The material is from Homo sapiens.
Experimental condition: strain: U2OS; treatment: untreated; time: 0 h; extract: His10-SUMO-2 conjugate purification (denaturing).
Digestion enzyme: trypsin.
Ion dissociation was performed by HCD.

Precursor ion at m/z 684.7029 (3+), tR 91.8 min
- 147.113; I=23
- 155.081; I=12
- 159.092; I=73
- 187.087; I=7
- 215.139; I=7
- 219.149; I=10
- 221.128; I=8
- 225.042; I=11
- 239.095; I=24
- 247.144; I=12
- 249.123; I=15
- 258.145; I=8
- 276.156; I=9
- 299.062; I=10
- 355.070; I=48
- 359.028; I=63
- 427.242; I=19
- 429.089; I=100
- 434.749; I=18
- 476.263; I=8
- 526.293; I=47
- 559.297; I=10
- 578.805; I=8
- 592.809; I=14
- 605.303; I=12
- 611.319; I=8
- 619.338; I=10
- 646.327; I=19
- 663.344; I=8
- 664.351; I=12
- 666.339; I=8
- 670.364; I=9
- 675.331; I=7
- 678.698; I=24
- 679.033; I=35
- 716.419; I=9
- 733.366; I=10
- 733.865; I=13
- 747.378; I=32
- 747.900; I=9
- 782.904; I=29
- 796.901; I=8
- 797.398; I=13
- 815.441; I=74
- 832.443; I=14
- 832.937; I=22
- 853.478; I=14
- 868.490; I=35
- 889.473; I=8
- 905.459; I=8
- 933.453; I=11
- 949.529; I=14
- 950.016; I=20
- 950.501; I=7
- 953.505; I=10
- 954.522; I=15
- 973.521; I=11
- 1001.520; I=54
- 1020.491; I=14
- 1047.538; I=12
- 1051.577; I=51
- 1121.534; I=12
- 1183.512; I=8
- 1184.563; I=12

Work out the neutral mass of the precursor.
First m/z − 1.00728, then × 3: 2051.087 Da.

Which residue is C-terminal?
K (lysine).

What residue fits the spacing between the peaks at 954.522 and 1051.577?
The gap comes to 97.055. The residue that fits is proline (P), residue mass 97.053.

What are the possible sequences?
{"(+43.01)-YLREPLWPTHEVVLEK": "99%"}

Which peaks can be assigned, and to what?
y1 147.113
W immonium 159.092
y2-H2O 258.145
y2 276.156
y7++ 427.242
b3 476.263
y9++ 526.293
b4 605.303
y10++ 619.338
int PTHEVV 663.344
prec-H2O+++ 678.698
prec-NH3+++ 679.033
y6 716.419
b11++ 733.366
b11++ isotope 733.865
b12++ 782.904
b6 815.441
b13++ 832.443
b13++ isotope 832.937
y7 853.478
b15++ 953.505
y8 954.522
a7 973.521
b7 1001.520
y9 1051.577

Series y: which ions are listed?
y1, y2, y6, y7, y8, y9 and y10.

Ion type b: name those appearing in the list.
b3, b4, b6, b7, b11, b12, b13 and b15.